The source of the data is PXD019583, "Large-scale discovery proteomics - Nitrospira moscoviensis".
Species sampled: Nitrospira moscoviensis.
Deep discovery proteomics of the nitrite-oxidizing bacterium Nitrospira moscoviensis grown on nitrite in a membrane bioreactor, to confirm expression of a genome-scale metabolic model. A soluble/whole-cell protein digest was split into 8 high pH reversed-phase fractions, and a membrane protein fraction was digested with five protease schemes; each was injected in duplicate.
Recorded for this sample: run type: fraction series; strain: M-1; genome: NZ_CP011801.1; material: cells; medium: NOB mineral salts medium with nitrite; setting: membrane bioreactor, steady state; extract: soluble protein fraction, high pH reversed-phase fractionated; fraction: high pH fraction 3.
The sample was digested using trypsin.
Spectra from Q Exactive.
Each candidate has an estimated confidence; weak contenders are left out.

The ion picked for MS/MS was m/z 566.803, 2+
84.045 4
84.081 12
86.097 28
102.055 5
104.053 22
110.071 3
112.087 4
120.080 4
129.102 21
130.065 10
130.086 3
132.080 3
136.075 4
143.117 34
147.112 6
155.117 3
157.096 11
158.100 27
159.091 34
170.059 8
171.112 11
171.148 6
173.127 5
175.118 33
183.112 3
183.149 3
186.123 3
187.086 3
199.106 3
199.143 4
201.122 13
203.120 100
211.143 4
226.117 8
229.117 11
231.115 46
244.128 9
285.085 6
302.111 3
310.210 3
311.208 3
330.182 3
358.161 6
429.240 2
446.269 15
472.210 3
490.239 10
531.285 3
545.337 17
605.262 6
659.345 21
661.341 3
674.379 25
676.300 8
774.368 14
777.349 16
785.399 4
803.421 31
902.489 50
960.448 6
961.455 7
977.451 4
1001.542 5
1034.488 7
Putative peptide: MVVEEVGTLR
Confidence in the match: 99%
Alternative assignments: none
PTMs: none
Calculated monoisotopic mass: 1131.5958 Da
Matched intensity: 58%
Species: Nitrospira moscoviensis
Observed mass: 1131.591 Da
Stretches of unproven order: M1-V2, G7-L9
Annotated peaks: 84.05 immonium E-H2O, 86.10 immonium L/I, 102.06 immonium E, 104.05 immonium M, 112.09 immonium R-NH3, 129.10 int(VG-CO), 157.10 int(VG), 171.15 int(VV-CO), 175.12 y1+, 199.14 int(VV), 201.12 int(VE-CO), 203.12 a2+, 229.12 int(VE), 231.12 b2+, 330.18 b3+, 358.16 int(VEE), 429.24 y4-NH3+, 446.27 y4+, 545.34 y5+, 674.38 y6+, 803.42 y7+, 902.49 y8+